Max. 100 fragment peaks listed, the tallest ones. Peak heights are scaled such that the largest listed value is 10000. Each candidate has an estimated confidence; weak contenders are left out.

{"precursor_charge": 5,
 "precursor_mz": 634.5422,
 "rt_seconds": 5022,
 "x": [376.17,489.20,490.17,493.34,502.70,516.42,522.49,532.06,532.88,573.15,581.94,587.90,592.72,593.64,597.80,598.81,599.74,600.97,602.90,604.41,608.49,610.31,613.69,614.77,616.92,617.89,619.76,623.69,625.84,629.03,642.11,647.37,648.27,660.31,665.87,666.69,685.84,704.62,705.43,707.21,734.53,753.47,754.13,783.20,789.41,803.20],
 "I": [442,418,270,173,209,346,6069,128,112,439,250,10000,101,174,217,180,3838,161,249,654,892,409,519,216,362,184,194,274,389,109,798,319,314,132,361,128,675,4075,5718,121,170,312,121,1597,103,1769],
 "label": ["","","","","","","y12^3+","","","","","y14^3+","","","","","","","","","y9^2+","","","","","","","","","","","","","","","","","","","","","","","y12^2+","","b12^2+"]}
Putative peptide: [+229.1629]-FQPPHVQMVDPVPHDAPK[+229.1629]PPGYTR
Estimated confidence: 90%
Monoisotopic mass: 3167.6744 Da; Precursor mass error: +0.1 ppm; Share of listed intensity explained: 45%; Backbone bonds with an ion: 3 of 23; Residues the ladder does not order: F1-D10, P11-V12, P13-D15, A16-R24

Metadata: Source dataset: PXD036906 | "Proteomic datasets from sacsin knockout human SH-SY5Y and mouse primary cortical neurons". Biological source: Mus musculus. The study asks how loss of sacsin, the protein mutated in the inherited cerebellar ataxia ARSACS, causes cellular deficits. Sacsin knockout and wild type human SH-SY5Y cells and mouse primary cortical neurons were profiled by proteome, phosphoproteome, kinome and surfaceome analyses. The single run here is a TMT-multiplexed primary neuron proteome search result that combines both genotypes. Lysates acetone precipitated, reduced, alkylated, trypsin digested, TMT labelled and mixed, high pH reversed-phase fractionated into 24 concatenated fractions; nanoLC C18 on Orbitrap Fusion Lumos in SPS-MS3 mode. For digestion, trypsin was used. Frag. method: CID. Fragment m/z values are accurate only to about 0.5.